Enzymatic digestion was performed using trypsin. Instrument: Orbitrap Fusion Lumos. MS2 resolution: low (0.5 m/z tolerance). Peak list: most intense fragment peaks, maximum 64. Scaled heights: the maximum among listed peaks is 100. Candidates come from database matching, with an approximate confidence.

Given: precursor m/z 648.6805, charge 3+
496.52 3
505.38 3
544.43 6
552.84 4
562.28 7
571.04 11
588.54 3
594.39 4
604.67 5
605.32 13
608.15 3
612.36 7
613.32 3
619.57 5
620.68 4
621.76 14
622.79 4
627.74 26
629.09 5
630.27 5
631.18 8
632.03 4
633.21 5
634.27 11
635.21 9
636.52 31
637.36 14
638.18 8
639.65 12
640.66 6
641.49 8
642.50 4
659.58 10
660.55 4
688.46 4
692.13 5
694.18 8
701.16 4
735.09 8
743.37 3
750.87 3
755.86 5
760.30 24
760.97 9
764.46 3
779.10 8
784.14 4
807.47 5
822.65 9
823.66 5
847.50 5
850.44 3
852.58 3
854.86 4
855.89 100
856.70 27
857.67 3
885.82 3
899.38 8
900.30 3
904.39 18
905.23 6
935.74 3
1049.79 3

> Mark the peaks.
y5 544.43; y15(3+) 571.04; y6 659.58; y6 M+1 660.55; y12(2+) 694.18; y7 822.65; y7 M+1 823.66; y15(2+) 855.89

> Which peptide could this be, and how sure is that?
M(+15.99)SPLLSHLNLYDIANVK (secure)

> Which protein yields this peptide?
Malate dehydrogenase (SELMODRAFT_133168, D8T6P0), residues 51 to 67 (other genes whose proteins hold it: 1).

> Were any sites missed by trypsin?
Missed sites: 0.